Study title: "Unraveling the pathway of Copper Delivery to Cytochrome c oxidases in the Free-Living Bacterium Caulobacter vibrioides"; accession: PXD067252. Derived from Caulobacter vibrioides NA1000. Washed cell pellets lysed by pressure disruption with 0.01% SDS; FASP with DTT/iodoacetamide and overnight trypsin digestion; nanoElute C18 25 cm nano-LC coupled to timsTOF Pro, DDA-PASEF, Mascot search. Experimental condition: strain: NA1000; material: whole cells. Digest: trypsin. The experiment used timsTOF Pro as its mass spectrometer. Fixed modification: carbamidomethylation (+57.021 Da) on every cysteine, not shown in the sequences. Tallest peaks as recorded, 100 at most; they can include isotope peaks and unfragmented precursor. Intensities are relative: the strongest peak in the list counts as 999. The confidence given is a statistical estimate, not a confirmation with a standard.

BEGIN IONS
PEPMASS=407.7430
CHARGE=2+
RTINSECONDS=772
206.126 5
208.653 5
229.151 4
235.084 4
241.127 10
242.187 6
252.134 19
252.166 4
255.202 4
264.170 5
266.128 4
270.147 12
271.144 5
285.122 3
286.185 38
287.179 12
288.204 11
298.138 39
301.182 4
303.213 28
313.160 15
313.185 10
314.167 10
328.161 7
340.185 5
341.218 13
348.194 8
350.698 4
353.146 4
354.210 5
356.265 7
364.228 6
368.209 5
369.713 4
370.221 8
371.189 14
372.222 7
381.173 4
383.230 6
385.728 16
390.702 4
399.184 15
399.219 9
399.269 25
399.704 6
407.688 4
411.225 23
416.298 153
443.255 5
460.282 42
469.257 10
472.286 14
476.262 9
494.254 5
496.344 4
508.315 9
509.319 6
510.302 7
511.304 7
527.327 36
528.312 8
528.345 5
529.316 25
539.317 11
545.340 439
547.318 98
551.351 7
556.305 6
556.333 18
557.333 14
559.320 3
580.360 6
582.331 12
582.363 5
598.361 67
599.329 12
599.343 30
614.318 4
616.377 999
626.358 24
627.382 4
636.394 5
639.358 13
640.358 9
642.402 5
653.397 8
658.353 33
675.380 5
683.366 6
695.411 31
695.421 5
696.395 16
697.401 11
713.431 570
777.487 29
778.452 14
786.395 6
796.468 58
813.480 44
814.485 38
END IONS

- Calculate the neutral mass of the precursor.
  By the relation M = (m/z − 1.00728) × 2, M is 813.471 Da.

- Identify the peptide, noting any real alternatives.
  TPAELKR
P(correct): 0.99

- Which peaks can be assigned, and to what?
  303.213 -> y2 | 416.298 -> y3 | 545.340 -> y4 | 616.377 -> y5 | 713.431 -> y6 | 270.147 -> b3 | 399.184 -> b4 | 286.185 -> y2-NH3 | 399.269 -> y3-NH3 | 527.327 -> y4-H2O | 528.312 -> y4-NH3 | 264.170 -> y4-H2O 2+ | 598.361 -> y5-H2O | 695.421 -> y6-H2O | 252.134 -> b3-H2O | 381.173 -> b4-H2O | 371.189 -> a4 | 242.187 -> LK internal | 298.138 -> PAE internal | 411.225 -> PAEL internal | 539.317 -> PAELK internal